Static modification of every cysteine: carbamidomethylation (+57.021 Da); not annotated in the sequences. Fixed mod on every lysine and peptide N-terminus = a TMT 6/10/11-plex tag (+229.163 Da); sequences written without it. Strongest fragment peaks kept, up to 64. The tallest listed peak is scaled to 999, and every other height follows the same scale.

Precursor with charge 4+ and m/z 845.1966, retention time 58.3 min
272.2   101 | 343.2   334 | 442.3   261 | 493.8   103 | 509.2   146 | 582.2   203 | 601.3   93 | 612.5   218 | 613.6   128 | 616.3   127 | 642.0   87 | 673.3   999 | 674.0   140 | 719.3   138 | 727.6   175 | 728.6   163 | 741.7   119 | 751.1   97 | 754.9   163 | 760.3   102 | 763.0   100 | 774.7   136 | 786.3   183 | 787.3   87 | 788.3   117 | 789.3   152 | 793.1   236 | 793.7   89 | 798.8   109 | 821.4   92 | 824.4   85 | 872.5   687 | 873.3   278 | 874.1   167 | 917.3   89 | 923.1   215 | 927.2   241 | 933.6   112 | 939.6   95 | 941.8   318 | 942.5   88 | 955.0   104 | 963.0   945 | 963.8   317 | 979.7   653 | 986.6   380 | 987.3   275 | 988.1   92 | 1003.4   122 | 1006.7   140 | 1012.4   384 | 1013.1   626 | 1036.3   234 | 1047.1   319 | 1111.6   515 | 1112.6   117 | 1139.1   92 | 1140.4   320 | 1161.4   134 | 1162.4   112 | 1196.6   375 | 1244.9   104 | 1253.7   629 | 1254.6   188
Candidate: AGGSNGGSGNKPQGPEAPAEGLNPYGLVAPR
How sure: 99%
Could also be: -
Elemental formula: C140[13C]8H235N41[15N]2O47; Monoisotopic mass: 3376.7530 Da; Mass error: +1.3 ppm; Explained intensity: 45%; Backbone bonds with an ion: 11 of 30; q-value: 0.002; Protein match: Fermitin family homolog 3 (Fermt3, Q8K1B8); Neutral mass: 3376.757 Da
Peak assignments: 673.3 b(6) or b(11)^2 | 963.0 b(17)^2 | 872.5 y(8) | 1253.7 b(23)^2 | 1111.6 b(20)^2 | 986.6 y(9) | 1196.6 b(22)^2 | 343.2 y(3) | 1140.4 b(21)^2 | 1047.1 b(19)^2 | 873.3 y(8) isotope | 442.3 y(4) | 727.6 y(14)^2 | 616.3 b(5) | 493.8 y(9)^2 | 272.2 y(2) | 763.0 y(15)^2

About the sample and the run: The study's record names Homo sapiens and Mus musculus. Experimental condition: material: sorted blood reticulocytes; method: TMT multiplexed, SPS-MS3 with FAIMS; fraction: BPRP fraction 05. The proteins underwent trypsin digestion. Fragmentation | CID. Fragments were measured at unit resolution, so match them within 0.5 m/z.